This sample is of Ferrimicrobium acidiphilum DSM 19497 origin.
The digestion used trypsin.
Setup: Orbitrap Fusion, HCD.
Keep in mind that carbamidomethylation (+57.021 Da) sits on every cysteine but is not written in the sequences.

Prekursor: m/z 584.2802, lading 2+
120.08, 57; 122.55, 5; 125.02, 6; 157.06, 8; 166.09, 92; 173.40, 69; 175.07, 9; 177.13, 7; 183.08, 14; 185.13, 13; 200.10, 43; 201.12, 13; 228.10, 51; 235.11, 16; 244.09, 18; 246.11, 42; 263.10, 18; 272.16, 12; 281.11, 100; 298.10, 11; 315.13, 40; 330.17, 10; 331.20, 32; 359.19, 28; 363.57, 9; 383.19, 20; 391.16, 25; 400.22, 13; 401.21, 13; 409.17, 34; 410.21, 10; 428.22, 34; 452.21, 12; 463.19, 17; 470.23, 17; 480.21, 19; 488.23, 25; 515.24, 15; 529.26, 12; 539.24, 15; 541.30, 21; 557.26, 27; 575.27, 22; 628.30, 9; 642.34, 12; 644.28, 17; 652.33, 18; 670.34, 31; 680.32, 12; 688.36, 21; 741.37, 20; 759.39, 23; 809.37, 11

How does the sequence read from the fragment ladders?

Neutral precursor mass: 1166.546 Da, from m/z 584.2802 at charge 2+.

y series, C-terminal residue first, counted from water plus a proton (19.018):
y1 166.09: +147.07 = F
y2 281.11: +115.02 = D
y3 409.17: +128.06 = Q
y4 480.21: +71.04 = A
y6 680.32: +200.11 = a gap that may be L/I + S, or T + V (this step gives no order)
y7 809.37: +129.05 = E
How far from the last y ion to MH+? 358.18 = an open gap

b ions: N-terminus first, starting mass one proton (1.007):
b2 175.07: +174.06 = a mass that would fit S + S
b3 246.11: +71.04 = A
b4 359.19: +113.08 = L/I
b5 488.23: +129.04 = E
b6 575.27: +87.04 = S
b7 688.36: +113.09 = L/I
b8 759.39: +71.03 = A
Gap from the last b ion to MH+ - H2O: 390.15 = an open gap

That gives <gap 174.06>ALESLAQDF; these steps do not settle the rest. L = Leu or Ile.

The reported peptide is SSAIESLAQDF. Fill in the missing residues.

- SS: calculated 174.064, observed 174.06
Total: 1166.546 Da calculated, 1166.546 Da from the precursor.

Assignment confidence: near certain
Fragment assignments: 281.11 (y2) | 166.09 (y1) | 120.08 (imm F) | 228.10 (b3-H2O) | 200.10 (internal AQ) | 246.11 (b3) | 315.13 (internal AQD) | 428.22 (internal LAQD) | 409.17 (y3) | 331.20 (a4) | 670.34 (b7-H2O) | 359.19 (b4) | 557.26 (b6-H2O) | 391.16 (y3-H2O) | 488.23 (b5) | 759.39 (b8) | 575.27 (b6) | 688.36 (b7) | 741.37 (b8-H2O) | 480.21 (y4) | 244.09 (internal QD) | 263.10 (y2-H2O) | 463.19 (y4-NH3) | 470.23 (b5-H2O) | 400.22 (internal SLAQ) | 401.21 (internal SAIE) | 185.13 (internal AI) | 201.12 (internal SL) | 680.32 (y6) | 272.16 (internal SAI) | 809.37 (y7) | 330.17 (internal IES) | 175.07 (b2) | 157.06 (b2-H2O)